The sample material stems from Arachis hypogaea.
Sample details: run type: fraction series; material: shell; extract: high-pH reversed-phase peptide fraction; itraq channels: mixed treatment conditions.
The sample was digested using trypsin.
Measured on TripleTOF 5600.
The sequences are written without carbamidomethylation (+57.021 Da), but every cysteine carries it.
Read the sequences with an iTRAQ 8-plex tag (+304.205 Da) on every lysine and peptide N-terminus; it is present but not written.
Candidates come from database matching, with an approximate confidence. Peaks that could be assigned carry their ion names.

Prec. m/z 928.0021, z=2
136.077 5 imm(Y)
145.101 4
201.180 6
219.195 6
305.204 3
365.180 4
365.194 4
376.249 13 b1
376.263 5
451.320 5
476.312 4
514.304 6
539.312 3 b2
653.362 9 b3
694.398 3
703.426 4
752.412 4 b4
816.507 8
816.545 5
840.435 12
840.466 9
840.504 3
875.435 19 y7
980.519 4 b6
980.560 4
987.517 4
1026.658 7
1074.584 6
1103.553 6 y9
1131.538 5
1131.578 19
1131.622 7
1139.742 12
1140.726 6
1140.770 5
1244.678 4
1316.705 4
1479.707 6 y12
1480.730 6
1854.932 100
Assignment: AYNVLDLYYGFGR (confidence 90%)
Modified residues: only the fixed ones
Formula: C81[13C]7H127N20[15N]O23
Mass error: +15.0 ppm
Matched intensity: 20%
Backbone bonds with an ion: 5 of 12
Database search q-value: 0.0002
Neutral mass: 1853.990 Da